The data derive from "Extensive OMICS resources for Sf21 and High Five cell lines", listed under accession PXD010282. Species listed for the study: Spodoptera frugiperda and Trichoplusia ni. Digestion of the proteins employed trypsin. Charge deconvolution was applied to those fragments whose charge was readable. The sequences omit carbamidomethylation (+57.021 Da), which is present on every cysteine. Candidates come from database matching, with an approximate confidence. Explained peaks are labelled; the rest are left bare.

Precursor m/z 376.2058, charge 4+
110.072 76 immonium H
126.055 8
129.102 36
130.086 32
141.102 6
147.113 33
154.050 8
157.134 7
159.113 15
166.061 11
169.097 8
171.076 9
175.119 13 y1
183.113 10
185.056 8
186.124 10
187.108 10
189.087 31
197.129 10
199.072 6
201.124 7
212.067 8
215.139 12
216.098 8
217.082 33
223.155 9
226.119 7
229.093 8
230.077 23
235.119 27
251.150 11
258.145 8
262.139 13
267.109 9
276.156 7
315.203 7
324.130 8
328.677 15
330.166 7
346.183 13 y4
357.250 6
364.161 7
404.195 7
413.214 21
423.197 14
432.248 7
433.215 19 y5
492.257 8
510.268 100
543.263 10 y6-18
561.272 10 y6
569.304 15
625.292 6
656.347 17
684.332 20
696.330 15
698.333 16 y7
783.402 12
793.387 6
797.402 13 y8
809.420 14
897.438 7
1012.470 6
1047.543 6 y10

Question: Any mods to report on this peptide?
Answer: None to report.

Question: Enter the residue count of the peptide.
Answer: Residue count: 14.

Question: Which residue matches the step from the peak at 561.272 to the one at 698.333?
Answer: The gap amounts to 137.061; the matching residue is histidine (H) at residue mass 137.059.

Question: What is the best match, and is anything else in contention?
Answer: {"LNNIHIVHQSGGGR": "99%"}

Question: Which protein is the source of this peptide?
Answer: UHRF1-binding protein 1-like isoform X1 (LOC118271114, A0A9R0DQT8, Spodoptera frugiperda), residues 991 to 1004; number of other genes with the same peptide: 1.

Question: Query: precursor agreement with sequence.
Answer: Using the theoretical m/z of 376.2050, one obtains an error of +2.1 ppm.

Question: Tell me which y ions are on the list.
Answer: y1, y4, y5, y6, y7, y8 and y10.